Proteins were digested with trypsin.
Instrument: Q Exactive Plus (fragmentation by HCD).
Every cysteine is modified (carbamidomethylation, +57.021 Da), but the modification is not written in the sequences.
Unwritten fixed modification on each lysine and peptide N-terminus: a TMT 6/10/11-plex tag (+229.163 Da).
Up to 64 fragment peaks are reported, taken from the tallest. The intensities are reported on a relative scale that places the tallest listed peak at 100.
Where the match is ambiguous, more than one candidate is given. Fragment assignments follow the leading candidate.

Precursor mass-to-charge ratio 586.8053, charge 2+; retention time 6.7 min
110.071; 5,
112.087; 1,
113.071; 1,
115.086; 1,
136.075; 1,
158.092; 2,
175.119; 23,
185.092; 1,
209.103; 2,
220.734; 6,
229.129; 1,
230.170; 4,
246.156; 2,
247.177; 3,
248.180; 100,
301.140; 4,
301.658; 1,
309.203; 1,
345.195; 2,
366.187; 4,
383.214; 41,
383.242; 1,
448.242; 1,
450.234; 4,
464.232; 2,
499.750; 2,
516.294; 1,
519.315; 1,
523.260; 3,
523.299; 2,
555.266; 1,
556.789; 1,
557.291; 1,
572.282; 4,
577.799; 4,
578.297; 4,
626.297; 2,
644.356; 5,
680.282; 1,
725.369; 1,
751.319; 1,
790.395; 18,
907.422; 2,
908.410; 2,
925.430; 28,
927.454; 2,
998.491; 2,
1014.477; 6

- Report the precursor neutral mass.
  1171.596 Da, obtained as 2 × (m/z − 1.00728).

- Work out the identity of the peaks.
  175.119 -> y1, 246.156 -> y2, 383.214 -> y3, 555.266 -> y5, 626.297 -> y6, 725.369 -> y7, 448.242 -> b2, 790.395 -> b6, 927.454 -> b7, 464.232 -> b7++, 998.491 -> b8, 499.750 -> b8++, 158.092 -> y1-NH3, 229.129 -> y2-NH3, 366.187 -> y3-NH3, 519.315 -> a3, 577.799 -> p-H2O++, 578.297 -> p-NH3++, 110.071 -> Imm-H, 112.087 -> Imm-R-NH3, 230.170 -> whole tag

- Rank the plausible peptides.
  {"MSVAGDHAR": 0.99}

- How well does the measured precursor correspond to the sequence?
  The theoretical m/z is 586.8058, which gives an error of -0.9 ppm.